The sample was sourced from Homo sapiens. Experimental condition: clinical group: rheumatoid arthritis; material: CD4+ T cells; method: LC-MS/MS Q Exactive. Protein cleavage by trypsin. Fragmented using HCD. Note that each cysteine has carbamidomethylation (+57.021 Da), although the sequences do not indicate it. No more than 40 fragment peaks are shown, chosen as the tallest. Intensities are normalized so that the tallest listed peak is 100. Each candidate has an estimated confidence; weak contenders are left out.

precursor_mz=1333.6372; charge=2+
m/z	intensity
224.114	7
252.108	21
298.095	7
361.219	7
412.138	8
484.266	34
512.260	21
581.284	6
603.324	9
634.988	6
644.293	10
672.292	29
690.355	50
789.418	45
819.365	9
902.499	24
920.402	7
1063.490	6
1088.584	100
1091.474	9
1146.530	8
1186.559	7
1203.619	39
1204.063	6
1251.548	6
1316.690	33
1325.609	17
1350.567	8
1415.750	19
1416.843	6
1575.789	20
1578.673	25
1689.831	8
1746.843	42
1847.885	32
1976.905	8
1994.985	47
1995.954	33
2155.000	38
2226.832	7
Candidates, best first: {"IFNHCFTGNCVIDWLVSNQSVR": "99%"}
Elemental formula: C117H176N34O34S2; Monoisotopic mass: 2665.2530 Da; Error: +2.6 ppm
Peak identities:
224.114	7	internal NH-CO
252.108	21	internal NH
298.095	7	internal HC
361.219	7	y(3)
412.138	8	internal NHC
484.266	34	a(4)
512.260	21	b(4)
581.284	6	?
603.324	9	y(5)
634.988	6	?
644.293	10	a(5)
672.292	29	b(5)
690.355	50	y(6)
789.418	45	y(7)
819.365	9	b(6)
902.499	24	y(8)
920.402	7	b(7)
1063.490	6	?
1088.584	100	y(9)
1091.474	9	b(9)
1146.530	8	y(19)++
1186.559	7	?
1203.619	39	y(10)
1204.063	6	?
1251.548	6	?
1316.690	33	y(11)
1325.609	17	?
1350.567	8	b(11)
1415.750	19	y(12)
1416.843	6	?
1575.789	20	y(13)
1578.673	25	b(13)
1689.831	8	y(14)
1746.843	42	y(15)
1847.885	32	y(16)
1976.905	8	b(16)
1994.985	47	y(17)
1995.954	33	?
2155.000	38	y(18)
2226.832	7	?